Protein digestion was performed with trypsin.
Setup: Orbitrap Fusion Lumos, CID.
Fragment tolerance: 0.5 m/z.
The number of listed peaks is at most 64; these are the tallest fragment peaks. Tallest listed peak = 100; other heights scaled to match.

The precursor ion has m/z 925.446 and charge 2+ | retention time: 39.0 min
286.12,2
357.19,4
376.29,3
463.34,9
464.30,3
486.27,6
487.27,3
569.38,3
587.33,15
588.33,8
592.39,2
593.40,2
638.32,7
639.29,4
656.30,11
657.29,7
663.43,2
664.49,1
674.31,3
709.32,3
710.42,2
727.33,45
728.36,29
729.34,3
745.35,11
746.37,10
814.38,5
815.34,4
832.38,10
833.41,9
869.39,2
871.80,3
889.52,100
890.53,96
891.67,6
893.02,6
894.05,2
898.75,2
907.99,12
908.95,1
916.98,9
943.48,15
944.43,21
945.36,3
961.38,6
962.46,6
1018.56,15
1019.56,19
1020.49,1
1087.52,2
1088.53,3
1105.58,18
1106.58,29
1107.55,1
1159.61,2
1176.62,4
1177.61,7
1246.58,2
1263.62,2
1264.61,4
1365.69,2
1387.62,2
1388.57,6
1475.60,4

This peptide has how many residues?
Number of residues: 16.

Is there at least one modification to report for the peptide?
Yes, report acetylation on the N-terminus and a TMT 6/10/11-plex tag on K16.

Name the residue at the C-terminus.
K = lysine.

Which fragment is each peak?
376.29: y1 +K(+229.16)
463.34: y2 +S
592.39: y3 +E
663.43: y4 +A
889.52: y6 +PE
1018.56: y7 +E
1105.58: y8 +S
1176.62: y9 +A
357.19: b4
486.27: b5 +E
587.33: b6 +T
674.31: b7 +S
745.35: b8 +A
832.38: b9 +S
961.38: b10 +E
1387.62: b14
1088.53: y8-NH3
1246.58: y10-NH3
569.38: b6-H2O
656.30: b7-H2O
727.33: b8-H2O
814.38: b9-H2O
943.48: b10-H2O
944.43: b10-NH3
464.30: y2 13C
945.36: b10-NH3 13C

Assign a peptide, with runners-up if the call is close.
(+42.01)-ATAAETSASEPEAESK(+229.16) [almost certain]

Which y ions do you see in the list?
y1, y2, y3, y4, y6, y7, y8 and y9.

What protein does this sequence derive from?
Spliceosome associated factor 3, U4/U6 recycling protein (SART3, Q15020), residues 2 to 17.

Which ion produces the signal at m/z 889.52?
The m/z 889.52 peak is y6, meaning the last 6 residues (PEAESK), charge 1+.

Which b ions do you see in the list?
b4, b5, b6, b7, b8, b9, b10 and b14.